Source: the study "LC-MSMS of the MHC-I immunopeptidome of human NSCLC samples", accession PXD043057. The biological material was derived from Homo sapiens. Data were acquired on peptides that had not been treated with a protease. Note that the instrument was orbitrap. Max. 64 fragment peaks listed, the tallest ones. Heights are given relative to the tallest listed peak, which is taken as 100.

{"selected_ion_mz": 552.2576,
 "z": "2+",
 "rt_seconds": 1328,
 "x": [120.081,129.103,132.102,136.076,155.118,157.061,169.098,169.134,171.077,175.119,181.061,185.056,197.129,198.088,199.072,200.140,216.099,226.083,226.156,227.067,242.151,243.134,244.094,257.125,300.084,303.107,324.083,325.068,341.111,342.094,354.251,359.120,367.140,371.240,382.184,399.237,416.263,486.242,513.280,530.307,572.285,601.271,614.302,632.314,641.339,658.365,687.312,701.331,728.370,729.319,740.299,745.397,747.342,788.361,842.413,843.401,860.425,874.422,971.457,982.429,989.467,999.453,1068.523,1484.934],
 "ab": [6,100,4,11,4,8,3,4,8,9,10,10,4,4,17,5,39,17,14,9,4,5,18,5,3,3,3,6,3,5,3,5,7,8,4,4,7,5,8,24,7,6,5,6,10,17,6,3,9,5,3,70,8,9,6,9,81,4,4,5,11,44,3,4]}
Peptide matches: {"NEDSQNRQL": "high, 99%"}
Mass error: +0.3 ppm
Intensity explained: 50%
Backbone bonds with an ion: 7 of 8
Protein: Filamin A-interacting protein 1-like (FILIP1L, Q4L180)
Protein positions: 315-323
Taxon: Homo sapiens
Annotated peaks: 132.102 y1; 416.263 y3; 530.307 y4; 658.365 y5; 745.397 y6; 860.425 y7; 989.467 y8; 244.094 b2; 359.120 b3; 242.151 y2-H2O; 243.134 y2-NH3; 399.237 y3-NH3; 513.280 y4-NH3; 641.339 y5-NH3; 728.370 y6-NH3; 842.413 y7-H2O; 843.401 y7-NH3; 971.457 y8-H2O; 226.083 b2-H2O; 227.067 b2-NH3; 341.111 b3-H2O; 342.094 b3-NH3; 216.099 a2; 486.242 int SQNR